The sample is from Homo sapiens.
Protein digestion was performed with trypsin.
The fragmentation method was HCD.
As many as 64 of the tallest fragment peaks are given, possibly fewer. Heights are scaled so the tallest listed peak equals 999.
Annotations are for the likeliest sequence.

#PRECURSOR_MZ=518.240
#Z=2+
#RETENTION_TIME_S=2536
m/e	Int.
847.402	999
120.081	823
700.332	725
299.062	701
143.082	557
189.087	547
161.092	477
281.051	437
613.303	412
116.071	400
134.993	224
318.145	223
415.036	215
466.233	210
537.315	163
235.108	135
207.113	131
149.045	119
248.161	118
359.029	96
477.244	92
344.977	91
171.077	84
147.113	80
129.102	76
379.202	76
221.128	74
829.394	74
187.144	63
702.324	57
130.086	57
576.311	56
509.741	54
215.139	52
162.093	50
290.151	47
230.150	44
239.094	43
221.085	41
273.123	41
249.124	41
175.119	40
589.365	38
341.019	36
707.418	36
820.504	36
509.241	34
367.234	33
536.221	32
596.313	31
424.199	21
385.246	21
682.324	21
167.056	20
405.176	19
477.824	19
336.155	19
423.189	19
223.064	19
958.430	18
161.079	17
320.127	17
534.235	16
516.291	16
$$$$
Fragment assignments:
mz,ion
147.11,y1 +K
248.16,y2 +T
379.20,y3 +M
466.23,y4 +S
613.30,y5 +F
700.33,y6 +S
847.40,y7 +F
424.20,y7^2+
189.09,b2 +ST
336.16,b3 +F
423.19,b4 +S
129.10,y1-H2O
130.09,y1-NH3
230.15,y2-H2O
682.32,y6-H2O
829.39,y7-H2O
171.08,b2-H2O
318.15,b3-H2O
405.18,b4-H2O
161.09,a2
509.24,precursor-H2O^2+
207.11,int FS-CO
221.13,int TF-CO
235.11,int FS
249.12,int TF
320.13,int SMT
120.08,imm. F
Peptide call: STFSFSMTK
Assignment confidence: fairly confident
Modified residues: none | Molecular formula: C46H70N10O15S | Calculated monoisotopic mass: 1034.4743 Da | From protein: Nuclear pore complex protein Nup153 (NUP153, P49790) | Location: 1149-1157 | Order not fixed by the main ion series: S1-T2